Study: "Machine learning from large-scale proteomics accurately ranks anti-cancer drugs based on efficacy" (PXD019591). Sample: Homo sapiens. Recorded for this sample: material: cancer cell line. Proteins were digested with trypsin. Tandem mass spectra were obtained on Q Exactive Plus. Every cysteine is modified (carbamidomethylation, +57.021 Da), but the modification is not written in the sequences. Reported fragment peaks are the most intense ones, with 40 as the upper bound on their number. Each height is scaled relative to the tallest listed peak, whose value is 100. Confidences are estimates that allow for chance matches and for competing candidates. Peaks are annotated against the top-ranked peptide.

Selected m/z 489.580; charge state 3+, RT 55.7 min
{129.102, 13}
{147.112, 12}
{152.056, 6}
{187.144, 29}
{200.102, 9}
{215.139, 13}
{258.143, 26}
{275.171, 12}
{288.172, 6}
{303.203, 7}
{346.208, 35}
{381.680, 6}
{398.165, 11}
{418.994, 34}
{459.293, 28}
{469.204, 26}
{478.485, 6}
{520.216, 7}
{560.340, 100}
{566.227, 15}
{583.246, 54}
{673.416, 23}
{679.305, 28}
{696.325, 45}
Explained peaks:
560.340 y5
583.246 b6-H3PO4
696.325 b7-H3PO4
346.208 y3
187.144 int LT-CO
459.293 y4
469.204 b5-H3PO4
258.143 y2-NH3
673.416 y6
215.139 int LT
129.102 y1-H2O
275.171 y2
147.112 y1
398.165 b4-H3PO4
200.102 int AQ
Match: AS[Phospho]QEANLLTLAQK (very high, 99%)
Modifications: phosphorylation on S2
Theoretical neutral mass: 1465.7178 Da
Intensity explained: 79%
Cleavages seen: 6 of 12
Protein match: Mitotic deacetylase-associated SANT domain protein (MIDEAS, Q6PJG2)
Position in protein: 460-472
Protein's organism: Homo sapiens
Residues whose order the peaks leave open: A1-L7